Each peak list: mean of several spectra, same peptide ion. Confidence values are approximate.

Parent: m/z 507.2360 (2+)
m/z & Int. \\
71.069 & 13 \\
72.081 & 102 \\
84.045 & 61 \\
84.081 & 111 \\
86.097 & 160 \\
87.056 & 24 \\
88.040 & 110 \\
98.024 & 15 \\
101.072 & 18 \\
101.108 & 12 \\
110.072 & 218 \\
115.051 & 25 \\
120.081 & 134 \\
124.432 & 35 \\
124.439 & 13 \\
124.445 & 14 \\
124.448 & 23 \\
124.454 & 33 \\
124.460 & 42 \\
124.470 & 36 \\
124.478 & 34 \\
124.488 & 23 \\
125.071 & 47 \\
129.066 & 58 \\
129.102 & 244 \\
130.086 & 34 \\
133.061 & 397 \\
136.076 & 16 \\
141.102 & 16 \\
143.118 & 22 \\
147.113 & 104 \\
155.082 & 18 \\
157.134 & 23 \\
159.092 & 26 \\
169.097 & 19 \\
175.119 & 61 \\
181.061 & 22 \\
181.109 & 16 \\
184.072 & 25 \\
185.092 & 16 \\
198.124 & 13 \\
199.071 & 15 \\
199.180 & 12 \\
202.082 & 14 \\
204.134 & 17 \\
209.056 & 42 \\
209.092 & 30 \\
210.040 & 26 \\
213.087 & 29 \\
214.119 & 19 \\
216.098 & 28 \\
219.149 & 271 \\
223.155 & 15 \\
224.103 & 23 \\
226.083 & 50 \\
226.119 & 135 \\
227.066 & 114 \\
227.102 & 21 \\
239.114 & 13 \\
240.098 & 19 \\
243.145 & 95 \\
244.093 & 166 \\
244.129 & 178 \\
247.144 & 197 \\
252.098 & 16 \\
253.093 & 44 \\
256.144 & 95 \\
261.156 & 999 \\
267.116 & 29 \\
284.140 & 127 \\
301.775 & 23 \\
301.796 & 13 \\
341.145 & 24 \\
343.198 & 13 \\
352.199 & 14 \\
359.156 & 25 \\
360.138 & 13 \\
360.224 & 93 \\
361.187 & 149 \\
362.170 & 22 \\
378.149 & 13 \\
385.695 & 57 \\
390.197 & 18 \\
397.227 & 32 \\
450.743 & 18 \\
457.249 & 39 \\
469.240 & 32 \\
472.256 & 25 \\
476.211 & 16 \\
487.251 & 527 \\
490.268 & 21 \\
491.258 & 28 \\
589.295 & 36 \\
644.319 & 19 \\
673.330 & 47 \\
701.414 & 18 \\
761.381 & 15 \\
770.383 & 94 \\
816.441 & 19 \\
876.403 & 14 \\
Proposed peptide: DQPWPEGGK
Certainty: high
Modified residues: none
Theoretical neutral mass: 1012.4614 Da
Matched intensity: 47%
Cleavages seen: 7 of 8
Residues whose order the peaks leave open: D1-Q2
Matched peaks: y3 261.16, y5 487.25, y1-H2O 129.10, y5²⁺ 244.13, b2 244.09, b2-NH3 227.07, K-NH3 immonium 84.08, a1 88.04, y1 147.11, y3-H2O 243.15, y7 770.38, E-H2O immonium 84.05, y7²⁺ 385.70, b2-H2O 226.08, y6 673.33, y1-NH3 130.09, y5-H2O 469.24, a2 216.10, W immonium 159.09, b3 341.15, Q immonium 101.07, y4 390.20, y2 204.13, K immonium 101.11

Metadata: Origin (species): Escherichia coli. The fragments were produced by HCD.